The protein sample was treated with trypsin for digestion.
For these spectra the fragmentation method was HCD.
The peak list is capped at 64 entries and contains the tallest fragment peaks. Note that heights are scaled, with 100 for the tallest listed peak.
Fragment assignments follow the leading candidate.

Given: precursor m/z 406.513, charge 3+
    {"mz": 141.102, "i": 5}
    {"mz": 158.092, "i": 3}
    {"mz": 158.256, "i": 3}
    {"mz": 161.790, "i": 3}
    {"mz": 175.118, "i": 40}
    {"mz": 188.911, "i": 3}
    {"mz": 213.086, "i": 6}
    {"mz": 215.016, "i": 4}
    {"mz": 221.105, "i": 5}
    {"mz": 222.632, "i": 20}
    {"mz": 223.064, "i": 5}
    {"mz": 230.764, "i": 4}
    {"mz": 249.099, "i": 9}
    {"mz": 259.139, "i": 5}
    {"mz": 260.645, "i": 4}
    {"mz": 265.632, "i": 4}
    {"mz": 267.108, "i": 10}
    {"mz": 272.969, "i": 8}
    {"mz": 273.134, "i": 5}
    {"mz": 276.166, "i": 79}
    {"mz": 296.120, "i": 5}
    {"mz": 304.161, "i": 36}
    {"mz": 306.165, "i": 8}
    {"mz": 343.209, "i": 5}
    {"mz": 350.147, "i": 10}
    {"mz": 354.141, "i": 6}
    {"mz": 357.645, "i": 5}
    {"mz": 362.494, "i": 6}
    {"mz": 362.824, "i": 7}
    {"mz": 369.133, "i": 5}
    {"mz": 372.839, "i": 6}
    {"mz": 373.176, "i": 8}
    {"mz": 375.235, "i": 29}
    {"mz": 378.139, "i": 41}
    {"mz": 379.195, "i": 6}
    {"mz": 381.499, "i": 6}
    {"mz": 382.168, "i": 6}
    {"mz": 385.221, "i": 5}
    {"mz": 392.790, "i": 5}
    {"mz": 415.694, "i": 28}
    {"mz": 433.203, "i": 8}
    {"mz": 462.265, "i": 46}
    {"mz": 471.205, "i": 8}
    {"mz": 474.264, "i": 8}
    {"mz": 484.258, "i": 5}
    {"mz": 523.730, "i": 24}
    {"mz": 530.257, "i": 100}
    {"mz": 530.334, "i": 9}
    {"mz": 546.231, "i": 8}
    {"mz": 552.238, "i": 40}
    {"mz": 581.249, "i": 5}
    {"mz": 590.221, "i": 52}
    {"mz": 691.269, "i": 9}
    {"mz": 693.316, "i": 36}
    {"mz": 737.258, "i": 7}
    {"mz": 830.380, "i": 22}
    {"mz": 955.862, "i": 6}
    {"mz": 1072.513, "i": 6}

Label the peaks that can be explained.
- y1, 175.12
- y2, 304.16
- y3, 433.20
- y4, 530.26
- y4(2+), 265.63
- y5, 693.32
- y6, 830.38
- y6(2+), 415.69
- y8(2+), 523.73
- y9(2+), 552.24
- y1-NH3, 158.09
- y7-H2O(2+), 471.21
- internal Q[Deamidated]H, 267.11
- internal SQ[Deamidated]H, 354.14

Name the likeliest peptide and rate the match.
GGGSQ[Deamidated]HYPEER (very high, 99%)

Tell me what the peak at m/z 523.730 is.
m/z 523.730, ion y8(2+), the last 8 residues (SQHYPEER), charge 2+.

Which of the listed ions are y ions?
y1, y2, y3, y4, y5, y6, y8 and y9.

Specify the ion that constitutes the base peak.
m/z 530.257 represents y4, namely the last 4 residues (PEER), charge 1+.

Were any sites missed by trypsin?
Missed cleavages: none.